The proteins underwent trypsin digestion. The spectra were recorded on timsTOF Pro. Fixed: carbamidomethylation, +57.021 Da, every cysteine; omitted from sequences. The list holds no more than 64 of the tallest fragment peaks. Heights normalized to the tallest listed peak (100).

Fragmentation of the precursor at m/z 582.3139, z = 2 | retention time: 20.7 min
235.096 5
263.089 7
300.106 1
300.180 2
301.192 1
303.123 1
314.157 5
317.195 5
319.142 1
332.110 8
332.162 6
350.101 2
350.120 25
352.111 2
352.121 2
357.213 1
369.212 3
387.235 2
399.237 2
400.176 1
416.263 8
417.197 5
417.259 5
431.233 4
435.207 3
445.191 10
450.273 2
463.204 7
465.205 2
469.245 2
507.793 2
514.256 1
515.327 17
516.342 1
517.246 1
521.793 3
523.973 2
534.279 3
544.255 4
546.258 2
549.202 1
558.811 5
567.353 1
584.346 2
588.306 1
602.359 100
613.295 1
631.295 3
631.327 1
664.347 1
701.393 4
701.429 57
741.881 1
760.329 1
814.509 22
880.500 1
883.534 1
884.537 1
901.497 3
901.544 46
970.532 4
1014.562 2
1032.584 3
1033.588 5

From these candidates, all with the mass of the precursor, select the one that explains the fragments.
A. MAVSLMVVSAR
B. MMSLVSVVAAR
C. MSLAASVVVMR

B = MMSLVSVVAAR.

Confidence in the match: almost certain, 99%
Explained peaks: 602.36 (y6), 701.43 (y7), 901.54 (y9), 350.12 (b3), 814.51 (y8), 515.33 (y5), 445.19 (b4-H2O), 416.26 (y4), 332.11 (b3-H2O), 463.20 (b4), 263.09 (b2), 332.16 (internal MSL), 317.20 (y3), 235.10 (a2), 544.26 (b5-H2O), 431.23 (internal MSLV), 1032.58 (y10), 631.30 (b6-H2O), 435.21 (a4), 507.79 (y10-H2O 2+), 399.24 (y4-NH3), 1014.56 (y10-H2O), 584.35 (y6-H2O), 884.54 (y9-NH3), 357.21 (internal SVVA), 883.53 (y9-H2O)